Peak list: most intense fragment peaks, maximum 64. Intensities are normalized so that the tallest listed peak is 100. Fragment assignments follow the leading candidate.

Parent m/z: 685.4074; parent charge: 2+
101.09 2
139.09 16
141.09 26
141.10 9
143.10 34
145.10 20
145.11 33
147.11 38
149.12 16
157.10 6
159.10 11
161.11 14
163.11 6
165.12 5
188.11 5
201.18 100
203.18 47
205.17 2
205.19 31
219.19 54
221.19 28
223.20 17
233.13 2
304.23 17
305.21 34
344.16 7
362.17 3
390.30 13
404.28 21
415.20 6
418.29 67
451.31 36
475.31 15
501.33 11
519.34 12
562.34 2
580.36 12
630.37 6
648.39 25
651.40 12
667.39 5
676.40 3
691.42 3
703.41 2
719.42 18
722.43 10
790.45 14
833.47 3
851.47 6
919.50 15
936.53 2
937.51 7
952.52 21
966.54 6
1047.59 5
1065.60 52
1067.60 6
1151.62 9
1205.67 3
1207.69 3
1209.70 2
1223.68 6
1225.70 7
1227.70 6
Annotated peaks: 305.21 (intact tag), 390.30 (a1), 418.29 (b1), 451.31 (y1), 501.33 (b2-18), 519.34 (b2), 562.34 (y2-18), 580.36 (y2), 630.37 (b3-18), 648.39 (b3), 651.40 (y3), 676.40 (precursor-18^2+), 691.42 (a4), 719.42 (b4), 722.43 (y4), 790.45 (b5), 833.47 (y5-18), 851.47 (y5), 919.50 (b6), 952.52 (y6)
Candidate peptides:
#1 [+304.2054]-LTEAAEK[+304.2054] [0.99]
Monoisotopic mass: 1368.8074 Da; Precursor error: -5.2 ppm; Explained intensity: 31%; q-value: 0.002; Protein match: Chaperone protein DnaK (dnaK, B0JV83); Species: Microcystis aeruginosa

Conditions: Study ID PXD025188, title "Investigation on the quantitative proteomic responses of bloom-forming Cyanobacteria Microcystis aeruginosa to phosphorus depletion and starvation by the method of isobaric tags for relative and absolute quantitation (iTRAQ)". Sample organism: Microcystis aeruginosa. The study asks how phosphorus limitation changes the proteome of the bloom-forming cyanobacterium Microcystis aeruginosa FACHB-905 and its microcystin production. Cultures were grown for 7 days at 5.4, 0.054 or 0 mg/L phosphorus, and biological replicates were combined in one 8-plex iTRAQ experiment. The runs are the 15 SCX fractions of that single labelled mixture. The sample: strain: FACHB-905; material: cells; medium: BG-11 with varied phosphorus; time: 7 days; mixed conditions: phosphorus 5.4 mg/L (2 replicates), 0.054 mg/L (3 replicates), 0 mg/L (3 replicates); fraction: SCX fraction 8. Enzyme used for proteolysis: trypsin. The instrument was Q Exactive HF, and the fragmentation method was HCD.